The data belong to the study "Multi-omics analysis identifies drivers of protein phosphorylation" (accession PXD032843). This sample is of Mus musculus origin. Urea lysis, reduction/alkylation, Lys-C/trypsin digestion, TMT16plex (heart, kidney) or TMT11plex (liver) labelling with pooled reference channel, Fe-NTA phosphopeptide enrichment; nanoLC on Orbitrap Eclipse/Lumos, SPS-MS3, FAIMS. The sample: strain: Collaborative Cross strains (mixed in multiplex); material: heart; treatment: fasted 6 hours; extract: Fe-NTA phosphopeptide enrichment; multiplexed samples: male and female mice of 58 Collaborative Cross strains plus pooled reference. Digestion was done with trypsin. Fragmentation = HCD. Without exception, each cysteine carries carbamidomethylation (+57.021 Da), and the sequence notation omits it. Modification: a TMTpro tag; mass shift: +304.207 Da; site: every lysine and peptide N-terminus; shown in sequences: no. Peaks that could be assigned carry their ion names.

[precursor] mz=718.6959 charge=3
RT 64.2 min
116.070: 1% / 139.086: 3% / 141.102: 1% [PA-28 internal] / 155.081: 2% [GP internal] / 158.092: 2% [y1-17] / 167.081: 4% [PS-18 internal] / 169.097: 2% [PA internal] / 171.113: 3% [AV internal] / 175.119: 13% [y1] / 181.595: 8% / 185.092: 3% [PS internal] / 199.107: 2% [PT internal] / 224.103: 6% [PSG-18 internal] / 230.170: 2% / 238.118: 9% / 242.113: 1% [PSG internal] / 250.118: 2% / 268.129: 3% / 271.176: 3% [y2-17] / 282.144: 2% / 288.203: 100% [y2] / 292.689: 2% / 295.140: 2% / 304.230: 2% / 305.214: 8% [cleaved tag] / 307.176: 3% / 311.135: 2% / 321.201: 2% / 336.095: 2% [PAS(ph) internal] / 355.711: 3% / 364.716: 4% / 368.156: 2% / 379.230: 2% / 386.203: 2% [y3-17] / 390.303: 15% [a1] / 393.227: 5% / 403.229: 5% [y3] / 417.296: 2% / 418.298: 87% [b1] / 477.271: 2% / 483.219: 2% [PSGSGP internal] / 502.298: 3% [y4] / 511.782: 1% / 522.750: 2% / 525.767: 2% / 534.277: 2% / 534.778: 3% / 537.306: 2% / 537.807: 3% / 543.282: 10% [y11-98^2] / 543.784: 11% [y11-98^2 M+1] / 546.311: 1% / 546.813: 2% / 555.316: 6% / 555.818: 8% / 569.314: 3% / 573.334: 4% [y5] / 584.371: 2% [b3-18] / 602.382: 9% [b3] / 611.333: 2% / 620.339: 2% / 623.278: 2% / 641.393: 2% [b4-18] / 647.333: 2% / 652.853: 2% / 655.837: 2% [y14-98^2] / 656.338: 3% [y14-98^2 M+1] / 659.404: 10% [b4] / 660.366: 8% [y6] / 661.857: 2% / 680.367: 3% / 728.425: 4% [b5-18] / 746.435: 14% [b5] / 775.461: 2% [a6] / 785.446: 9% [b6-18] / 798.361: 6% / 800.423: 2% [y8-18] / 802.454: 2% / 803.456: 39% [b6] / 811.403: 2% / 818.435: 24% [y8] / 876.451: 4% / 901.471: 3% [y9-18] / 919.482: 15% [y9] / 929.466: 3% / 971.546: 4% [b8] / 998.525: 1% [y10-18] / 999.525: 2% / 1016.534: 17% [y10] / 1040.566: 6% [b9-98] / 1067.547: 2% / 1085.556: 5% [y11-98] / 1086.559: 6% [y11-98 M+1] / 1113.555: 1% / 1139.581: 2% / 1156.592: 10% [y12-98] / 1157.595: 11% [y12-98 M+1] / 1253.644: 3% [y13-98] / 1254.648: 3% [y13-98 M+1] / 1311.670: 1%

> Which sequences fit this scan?
LPSGSGPAS(ph)PTTGSAVDIR
Probability correct: 99%

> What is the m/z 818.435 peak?
The ion at m/z 818.435 is y8, corresponding to the last 8 residues (TGSAVDIR), charge 1+.